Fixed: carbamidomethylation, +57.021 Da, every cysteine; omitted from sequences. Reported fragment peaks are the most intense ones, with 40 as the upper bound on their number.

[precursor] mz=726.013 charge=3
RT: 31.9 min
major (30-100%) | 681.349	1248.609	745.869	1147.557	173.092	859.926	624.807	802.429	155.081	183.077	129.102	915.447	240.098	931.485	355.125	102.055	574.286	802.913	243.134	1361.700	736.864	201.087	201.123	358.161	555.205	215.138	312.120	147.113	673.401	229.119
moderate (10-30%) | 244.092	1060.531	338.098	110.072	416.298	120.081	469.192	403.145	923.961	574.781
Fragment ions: 102.055 a1, 129.102 y1-H2O, 147.113 y1, 173.092 a2, 183.077 b2-H2O, 201.087 b2, 201.123 int DL-CO, 215.138 int LT, 229.119 int DL, 243.134 int LE, 244.092 int QD, 312.120 b3-H2O, 358.161 int DLE, 416.298 y3, 555.205 b5-H2O, 574.286 y9 2+, 624.807 y10 2+, 673.401 y5, 681.349 y11 2+, 736.864 y12-H2O 2+, 745.869 y12 2+, 859.926 y14 2+, 915.447 y15-NH3 2+, 923.961 y15 2+, 931.485 y7, 1060.531 y8, 1147.557 y9, 1248.609 y10, 1361.700 y11
Interpretation: EAEQDLELTSEEEQERLK
Match confidence: near certain, 99%
Mods: none; Calculated monoisotopic mass: 2175.0179 Da; Intensity explained: 77%

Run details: Sample conditions: run type: standard. The data were collected using HCD fragmentation. The peptides are synthetic standards.